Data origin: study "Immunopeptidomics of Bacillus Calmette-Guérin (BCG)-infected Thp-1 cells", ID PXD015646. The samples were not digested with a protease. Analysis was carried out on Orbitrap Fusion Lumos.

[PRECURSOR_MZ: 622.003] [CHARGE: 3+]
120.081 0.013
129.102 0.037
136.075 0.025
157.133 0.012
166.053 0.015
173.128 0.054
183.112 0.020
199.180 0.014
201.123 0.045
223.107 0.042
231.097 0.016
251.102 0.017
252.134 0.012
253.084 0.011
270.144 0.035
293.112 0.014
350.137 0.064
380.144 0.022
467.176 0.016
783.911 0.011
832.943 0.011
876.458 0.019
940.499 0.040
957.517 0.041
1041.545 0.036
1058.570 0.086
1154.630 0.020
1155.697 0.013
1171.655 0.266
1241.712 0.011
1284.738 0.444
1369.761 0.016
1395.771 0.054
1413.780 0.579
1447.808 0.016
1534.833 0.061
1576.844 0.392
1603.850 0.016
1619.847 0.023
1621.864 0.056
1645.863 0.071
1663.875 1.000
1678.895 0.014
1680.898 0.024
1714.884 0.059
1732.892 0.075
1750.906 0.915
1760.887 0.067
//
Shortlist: {"LSSYEIITPWRLTRE": "99%"}
Modifications: none
Monoisotopic mass: 1862.9890 Da
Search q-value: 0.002
Source protein: Disintegrin and metalloproteinase domain-containing protein 9 (ADAM9, Q13443)
Location: 40-54
Order not fixed by the main ion series: P9-E15
Fragment annotation: 136.075 [imm(Y)], 173.128 [a2], 183.112 [b2-H2O], 201.123 [b2], 223.107 [int SY-CO], 251.102 [int SY], 270.144 [b3-H2O], 293.112 [int YE], 380.144 [int SYE], 467.176 [int SSYE], 940.499 [y7-NH3], 957.517 [y7], 1041.545 [y8-NH3], 1058.570 [y8], 1154.630 [y9-NH3], 1171.655 [y9], 1284.738 [y10], 1395.771 [y11-H2O], 1413.780 [y11], 1576.844 [y12], 1645.863 [y13-H2O], 1663.875 [y13], 1732.892 [y14-H2O], 1750.906 [y14]